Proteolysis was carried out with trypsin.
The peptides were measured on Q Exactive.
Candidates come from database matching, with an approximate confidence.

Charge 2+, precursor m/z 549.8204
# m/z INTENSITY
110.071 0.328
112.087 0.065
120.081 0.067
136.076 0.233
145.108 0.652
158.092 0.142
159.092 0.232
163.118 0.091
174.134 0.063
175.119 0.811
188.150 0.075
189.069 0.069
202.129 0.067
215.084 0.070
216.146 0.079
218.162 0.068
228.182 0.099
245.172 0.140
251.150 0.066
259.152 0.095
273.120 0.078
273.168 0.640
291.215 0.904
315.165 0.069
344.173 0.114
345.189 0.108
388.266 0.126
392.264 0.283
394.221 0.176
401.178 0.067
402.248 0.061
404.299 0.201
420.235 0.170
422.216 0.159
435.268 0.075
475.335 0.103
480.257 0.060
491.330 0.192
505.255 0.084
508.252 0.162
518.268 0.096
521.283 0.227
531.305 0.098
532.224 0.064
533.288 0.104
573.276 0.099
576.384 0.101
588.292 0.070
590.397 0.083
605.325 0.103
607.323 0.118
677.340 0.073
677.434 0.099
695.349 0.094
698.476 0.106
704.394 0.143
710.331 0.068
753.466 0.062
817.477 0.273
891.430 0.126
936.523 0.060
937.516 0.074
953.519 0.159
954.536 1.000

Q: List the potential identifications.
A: [iTRAQ4plex]-GGYTTALK[iTRAQ4plex]
Confidence: 0.99
Alternatives: none in contention

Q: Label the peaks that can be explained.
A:
immonium Y: 136.076
intact tag: 145.108
a1: 174.134
b1: 202.129
b2: 259.152
y1: 291.215
a3: 394.221
y2: 404.299
b3: 422.216
y3: 475.335
b4-H2O: 505.255
y4: 576.384
b6-H2O: 677.340
y5: 677.434
b6: 695.349

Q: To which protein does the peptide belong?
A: Superkiller complex protein 3 (Skic3, F8VPK0), residues 612 to 619.

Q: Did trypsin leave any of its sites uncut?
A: No, none.